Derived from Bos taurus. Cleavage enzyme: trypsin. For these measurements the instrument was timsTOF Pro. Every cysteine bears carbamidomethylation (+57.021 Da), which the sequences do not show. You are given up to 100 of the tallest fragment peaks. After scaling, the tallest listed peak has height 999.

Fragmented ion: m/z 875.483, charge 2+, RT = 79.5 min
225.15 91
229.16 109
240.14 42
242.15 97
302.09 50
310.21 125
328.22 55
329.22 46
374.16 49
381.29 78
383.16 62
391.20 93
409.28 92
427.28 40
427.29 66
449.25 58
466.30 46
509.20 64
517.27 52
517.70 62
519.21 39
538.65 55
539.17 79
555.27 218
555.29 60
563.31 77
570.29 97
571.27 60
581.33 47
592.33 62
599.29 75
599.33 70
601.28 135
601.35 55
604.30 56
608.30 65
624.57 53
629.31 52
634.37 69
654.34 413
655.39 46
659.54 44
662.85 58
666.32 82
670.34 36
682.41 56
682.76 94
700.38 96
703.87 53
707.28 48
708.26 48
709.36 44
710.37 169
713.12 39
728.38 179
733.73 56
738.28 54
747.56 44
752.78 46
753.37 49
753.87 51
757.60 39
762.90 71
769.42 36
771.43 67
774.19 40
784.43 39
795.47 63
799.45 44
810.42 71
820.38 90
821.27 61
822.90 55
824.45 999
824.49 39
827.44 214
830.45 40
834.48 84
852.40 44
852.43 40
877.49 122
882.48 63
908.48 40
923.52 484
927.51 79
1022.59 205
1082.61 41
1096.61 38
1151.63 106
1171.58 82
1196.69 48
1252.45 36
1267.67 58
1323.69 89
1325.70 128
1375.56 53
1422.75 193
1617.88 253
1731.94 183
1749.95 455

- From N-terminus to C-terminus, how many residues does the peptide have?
  The peptide is 17 residues long.

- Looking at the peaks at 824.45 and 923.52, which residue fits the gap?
  The distance between the peaks is 99.07, which fits the residue mass of valine (V), 99.07.

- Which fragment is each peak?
  b3-H2O	310.21
b3	328.22
b4-H2O	409.28
b4	427.29
b5-H2O	466.30
y5	555.27
b6-H2O	581.33
b6	599.33
y6	654.34
b7-H2O	710.37
b7	728.38
a8	799.45
y16-NH3++	810.42
y8	824.45
b8	827.44
y9	923.52
y10	1022.59
b11	1096.61
y11	1151.63
y13	1323.69
y14	1422.75
precursor	1749.95

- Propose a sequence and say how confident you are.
  1) ILTVGDEVVGIVGYTSK (99%)

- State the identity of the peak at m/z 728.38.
  The m/z 728.38 peak is b7, meaning the first 7 residues (ILTVGDE), charge 1+.